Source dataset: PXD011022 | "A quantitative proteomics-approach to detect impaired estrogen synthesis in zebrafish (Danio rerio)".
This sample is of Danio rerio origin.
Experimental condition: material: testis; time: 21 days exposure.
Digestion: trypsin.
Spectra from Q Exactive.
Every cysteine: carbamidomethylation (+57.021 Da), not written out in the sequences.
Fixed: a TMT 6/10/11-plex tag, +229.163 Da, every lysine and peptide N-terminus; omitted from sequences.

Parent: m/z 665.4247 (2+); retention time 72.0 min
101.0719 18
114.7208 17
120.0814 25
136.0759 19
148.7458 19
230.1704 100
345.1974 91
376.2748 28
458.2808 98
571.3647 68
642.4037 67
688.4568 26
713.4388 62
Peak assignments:
y1 +K: 376.2748
y4 +ALQ: 688.4568
b1 +D: 345.1974
b2 +L: 458.2808
b3 +L: 571.3647
b4 +A: 642.4037
b5 +A: 713.4388
Imm-Q: 101.0719
cleaved tag: 230.1704
Suggested sequence: DLLAALQK
Est. probability: 0.99
Elemental formula: C55[13C]8H110N12[15N]2O16; Precursor neutral mass: 1328.835 Da; Stretches of unproven order: L6-Q7